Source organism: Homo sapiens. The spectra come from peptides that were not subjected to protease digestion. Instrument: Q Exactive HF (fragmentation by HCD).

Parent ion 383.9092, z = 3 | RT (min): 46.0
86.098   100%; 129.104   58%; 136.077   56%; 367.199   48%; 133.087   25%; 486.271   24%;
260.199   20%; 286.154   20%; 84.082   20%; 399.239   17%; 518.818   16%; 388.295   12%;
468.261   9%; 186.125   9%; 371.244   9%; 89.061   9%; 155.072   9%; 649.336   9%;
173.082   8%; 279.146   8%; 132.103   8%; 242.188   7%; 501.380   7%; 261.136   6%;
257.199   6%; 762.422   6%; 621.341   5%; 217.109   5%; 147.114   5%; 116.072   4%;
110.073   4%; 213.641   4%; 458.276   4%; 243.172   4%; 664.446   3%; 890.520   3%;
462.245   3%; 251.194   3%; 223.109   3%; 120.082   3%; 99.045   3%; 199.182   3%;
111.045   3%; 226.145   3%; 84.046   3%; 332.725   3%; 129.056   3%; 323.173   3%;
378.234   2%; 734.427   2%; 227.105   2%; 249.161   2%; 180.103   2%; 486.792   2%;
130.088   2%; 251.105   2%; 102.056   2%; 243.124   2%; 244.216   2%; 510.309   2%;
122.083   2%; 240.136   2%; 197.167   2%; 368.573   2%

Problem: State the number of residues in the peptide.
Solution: The peptide has 9 residues.

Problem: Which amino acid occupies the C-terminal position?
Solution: It is leucine or isoleucine (L/I).

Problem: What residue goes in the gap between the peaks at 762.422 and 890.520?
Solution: Here the gap is 128.098, a match for lysine (K) with its residue mass of 128.095.

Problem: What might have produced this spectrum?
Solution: REISYLKKL
Chance of being right: 99%

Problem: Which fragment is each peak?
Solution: y1 (132.103); y2 (260.199); y3 (388.295); y4 (501.380); y4²⁺ (251.194); y5 (664.446); y5²⁺ (332.725); b2 (286.154); b3 (399.239); b4 (486.271); b5 (649.336); b6 (762.422); b7 (890.520); y2-H2O (242.188); y2-NH3 (243.172); b4-H2O (468.261); a3 (371.244); a4 (458.276); a5 (621.341); a6 (734.427); prec-NH3³⁺ (378.234); int SY-CO (223.109); int SY (251.105); int KK (257.199); Imm-E-H2O (84.046); Imm-K-NH3 (84.082); Imm-L/I (86.098); Imm-E (102.056); Imm-Y (136.077)

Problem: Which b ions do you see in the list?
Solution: b2, b3, b4, b5, b6 and b7.